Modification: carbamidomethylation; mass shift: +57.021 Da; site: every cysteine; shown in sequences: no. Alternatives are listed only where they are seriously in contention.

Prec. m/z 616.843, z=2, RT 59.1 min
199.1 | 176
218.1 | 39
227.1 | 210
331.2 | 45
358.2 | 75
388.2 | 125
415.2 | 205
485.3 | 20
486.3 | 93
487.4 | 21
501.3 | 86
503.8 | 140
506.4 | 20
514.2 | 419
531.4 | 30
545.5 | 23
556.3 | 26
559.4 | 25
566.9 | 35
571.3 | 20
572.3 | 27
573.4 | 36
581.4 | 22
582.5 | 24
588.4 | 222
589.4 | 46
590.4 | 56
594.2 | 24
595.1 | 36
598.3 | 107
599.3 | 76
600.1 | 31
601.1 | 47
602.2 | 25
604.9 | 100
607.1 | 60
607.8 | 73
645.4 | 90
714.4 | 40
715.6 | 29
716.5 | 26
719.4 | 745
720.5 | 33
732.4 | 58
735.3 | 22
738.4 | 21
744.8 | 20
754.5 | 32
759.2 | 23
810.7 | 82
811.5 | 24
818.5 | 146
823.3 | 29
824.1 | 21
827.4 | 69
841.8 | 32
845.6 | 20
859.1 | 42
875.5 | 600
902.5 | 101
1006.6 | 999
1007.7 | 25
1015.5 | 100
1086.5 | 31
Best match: (+26.02)-SIMGVMSLGIAK
Reliability: moderate
Measured neutral mass: 1231.671 Da
Assignments: y2 at 218.1; y3 at 331.2; y4 at 388.2; y5 at 501.3; y6 at 588.4; y7 at 719.4; y8 at 818.5; y9 at 875.5; y10 at 1006.6; y10^2 at 503.8; b2 at 227.1; b3 at 358.2; b4 at 415.2; b5 at 514.2; b6 at 645.4; b7 at 732.4; b8 at 845.6; b9 at 902.5; b10 at 1015.5; b11 at 1086.5; y6-NH3 at 571.3; b7-H2O at 714.4; b8-H2O at 827.4; a2 at 199.1; a5 at 486.3; prec-H2O^2 at 607.8; y6 M+1 at 589.4; y7 M+1 at 720.5; y10 M+1 at 1007.7

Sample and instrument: The material is from Bacillus subtilis subsp. subtilis str. 168. The sample: strain: 168 trp+; material: cells (intracellular proteins); extract: Lys-C digest; method: LTQ Orbitrap Elite, CID. The method of fragmentation was CID. Low-resolution MS/MS; allow 0.5 m/z on fragment masses.